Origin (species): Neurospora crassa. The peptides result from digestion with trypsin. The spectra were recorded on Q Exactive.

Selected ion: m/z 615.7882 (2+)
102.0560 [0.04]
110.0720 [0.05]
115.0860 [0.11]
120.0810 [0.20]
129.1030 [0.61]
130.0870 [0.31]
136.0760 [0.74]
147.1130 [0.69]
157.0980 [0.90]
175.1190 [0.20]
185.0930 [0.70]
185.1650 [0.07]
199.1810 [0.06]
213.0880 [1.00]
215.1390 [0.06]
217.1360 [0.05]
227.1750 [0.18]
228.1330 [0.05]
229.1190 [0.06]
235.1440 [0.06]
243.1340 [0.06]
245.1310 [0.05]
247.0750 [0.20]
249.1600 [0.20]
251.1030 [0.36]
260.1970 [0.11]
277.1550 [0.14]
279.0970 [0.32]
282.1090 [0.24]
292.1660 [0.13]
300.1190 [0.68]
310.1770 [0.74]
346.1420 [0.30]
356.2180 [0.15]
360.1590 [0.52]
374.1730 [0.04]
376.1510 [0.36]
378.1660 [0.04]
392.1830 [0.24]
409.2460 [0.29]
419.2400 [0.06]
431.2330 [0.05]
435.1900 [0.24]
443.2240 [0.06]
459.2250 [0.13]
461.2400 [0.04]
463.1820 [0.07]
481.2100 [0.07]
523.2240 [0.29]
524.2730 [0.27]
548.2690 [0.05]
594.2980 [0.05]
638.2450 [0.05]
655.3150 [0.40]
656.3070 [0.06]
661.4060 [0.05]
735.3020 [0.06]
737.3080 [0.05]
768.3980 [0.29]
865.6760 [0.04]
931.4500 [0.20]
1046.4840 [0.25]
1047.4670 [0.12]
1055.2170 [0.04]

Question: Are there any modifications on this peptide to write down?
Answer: Nope.

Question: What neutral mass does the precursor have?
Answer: The expression (m/z − 1.00728) × 2 evaluates to 1229.562 Da.

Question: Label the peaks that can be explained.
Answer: 147.1130 [y1 +K], 310.1770 [y2 +Y], 409.2460 [y3 +V], 524.2730 [y4 +D], 655.3150 [y5 +M], 768.3980 [y6 +I], 931.4500 [y7 +Y], 1046.4840 [y8 +D], 185.0930 [b2 +SP], 300.1190 [b3 +D], 463.1820 [b4 +Y], 129.1030 [y1-H2O], 130.0870 [y1-NH3], 292.1660 [y2-H2O], 282.1090 [b3-H2O], 157.0980 [a2], 435.1900 [a4], 213.0880 [internal PD], 217.1360 [internal IM-CO], 245.1310 [internal IM], 247.0750 [internal MD], 249.1600 [internal YI-CO], 251.1030 [internal DY-CO], 277.1550 [internal YI], 279.0970 [internal DY], 346.1420 [internal MDV], 360.1590 [internal IMD], 376.1510 [internal PDY], 378.1660 [internal DVY], 392.1830 [internal DYI], 459.2250 [internal IMDV], 523.2240 [internal DYIM], 735.3020 [internal PDYIMD], 136.0760 [immonium Y]

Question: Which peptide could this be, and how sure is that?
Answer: SPDYIMDVYK
Reliability: almost certain, 99%

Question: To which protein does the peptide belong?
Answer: Tyrosine--tRNA ligase (NCU07755, Q7S1S3), residues 146 to 155.

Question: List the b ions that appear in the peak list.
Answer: b2, b3 and b4.

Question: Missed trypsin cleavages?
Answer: The peptide contains none.

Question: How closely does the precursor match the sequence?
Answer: The m/z calculates to 615.7892, so the error is -1.6 ppm.